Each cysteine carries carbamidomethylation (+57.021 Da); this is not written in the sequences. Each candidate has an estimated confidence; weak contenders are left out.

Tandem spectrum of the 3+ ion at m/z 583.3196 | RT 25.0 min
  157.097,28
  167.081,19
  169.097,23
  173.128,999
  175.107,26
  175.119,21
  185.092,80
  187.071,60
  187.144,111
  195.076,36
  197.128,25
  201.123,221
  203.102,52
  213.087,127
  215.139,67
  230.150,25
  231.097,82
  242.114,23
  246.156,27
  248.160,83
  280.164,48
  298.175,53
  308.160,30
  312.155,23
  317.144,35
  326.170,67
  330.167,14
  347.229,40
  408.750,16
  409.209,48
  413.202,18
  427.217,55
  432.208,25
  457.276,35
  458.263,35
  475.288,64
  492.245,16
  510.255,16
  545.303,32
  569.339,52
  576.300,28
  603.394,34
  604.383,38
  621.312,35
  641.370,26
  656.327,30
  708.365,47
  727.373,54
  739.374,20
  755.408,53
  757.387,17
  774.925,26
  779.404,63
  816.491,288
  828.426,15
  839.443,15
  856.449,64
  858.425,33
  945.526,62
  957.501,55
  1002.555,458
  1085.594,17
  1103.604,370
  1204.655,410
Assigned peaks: {"248.160": "y2", "347.229": "y3", "475.288": "y4", "816.491": "y8", "408.750": "y8^2", "945.526": "y9", "1002.555": "y10", "1103.604": "y11", "1204.655": "y12", "201.123": "b2", "330.167": "b3", "230.150": "y2-H2O", "457.276": "y4-H2O", "458.263": "y4-NH3", "1085.594": "y11-H2O", "312.155": "b3-H2O", "413.202": "b4-H2O", "173.128": "a2", "157.097": "internal-GV", "175.107": "internal-TT-CO", "185.092": "internal-TT-H2O", "187.071": "internal-GE", "187.144": "internal-TI-CO", "197.128": "internal-TI-H2O", "203.102": "internal-TT", "213.087": "internal-ET-H2O", "215.139": "internal-TI", "231.097": "internal-ET"}
Assignment: TVETITTGEGGVKQVTK
Match confidence: 99%
Chemical formula: C74H130N20O28 | Theoretical neutral mass: 1746.9363 Da | Error: +0.4 ppm | Share of listed intensity explained: 75% | Bonds covered: 10 of 16 | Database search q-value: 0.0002 | Measured neutral mass: 1746.937 Da | Order taken from the database: T1-V2, T4-I5, G10-K13, T16-K17

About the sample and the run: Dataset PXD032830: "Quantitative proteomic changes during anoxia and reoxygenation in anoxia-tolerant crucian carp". Experimental condition: organism: Carassius carassius. The sample was digested using trypsin. Recorded on Q Exactive.